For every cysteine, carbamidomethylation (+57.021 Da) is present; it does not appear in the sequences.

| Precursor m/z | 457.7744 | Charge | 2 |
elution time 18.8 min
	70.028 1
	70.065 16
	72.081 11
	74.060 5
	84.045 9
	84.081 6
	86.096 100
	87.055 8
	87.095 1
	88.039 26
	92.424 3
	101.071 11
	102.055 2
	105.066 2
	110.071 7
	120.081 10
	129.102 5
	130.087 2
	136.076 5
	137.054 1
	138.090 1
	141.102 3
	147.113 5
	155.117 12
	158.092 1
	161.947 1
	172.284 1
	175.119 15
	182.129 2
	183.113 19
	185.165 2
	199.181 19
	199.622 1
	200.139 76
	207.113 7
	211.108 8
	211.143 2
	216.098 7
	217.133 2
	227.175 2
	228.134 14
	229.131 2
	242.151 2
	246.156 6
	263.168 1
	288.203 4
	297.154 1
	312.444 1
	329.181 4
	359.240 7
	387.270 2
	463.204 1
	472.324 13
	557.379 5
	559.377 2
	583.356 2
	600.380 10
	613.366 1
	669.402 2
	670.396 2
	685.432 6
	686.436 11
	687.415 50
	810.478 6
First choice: NLSQILAR
Confidence: 99%
Modifications: none
Calculated mass: 913.5345 Da
Explained intensity: 64%
Backbone bonds with an ion: 6 of 7
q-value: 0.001
Precursor neutral mass: 913.534 Da
Residues the ladder does not order: N1-L2
Fragment matches: 84.045 -> imm Q-NH3 | 86.096 -> imm L/I | 87.055 -> a1 | 101.071 -> imm Q | 158.092 -> y1-NH3 | 175.119 -> y1 | 199.181 -> internal IL-CO | 200.139 -> a2 | 211.108 -> b2-NH3 | 216.098 -> internal SQ | 227.175 -> internal IL | 228.134 -> b2 | 229.131 -> y2-NH3 | 242.151 -> internal QI | 246.156 -> y2 | 297.154 -> b3-H2O | 329.181 -> internal LSQ | 359.240 -> y3 | 472.324 -> y4 | 583.356 -> y5-NH3 | 600.380 -> y5 | 687.415 -> y6

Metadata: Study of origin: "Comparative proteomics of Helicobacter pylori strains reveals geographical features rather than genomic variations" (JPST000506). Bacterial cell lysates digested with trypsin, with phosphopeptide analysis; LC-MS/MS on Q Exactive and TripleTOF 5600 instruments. Sample conditions: organism: Helicobacter pylori. Enzyme: trypsin.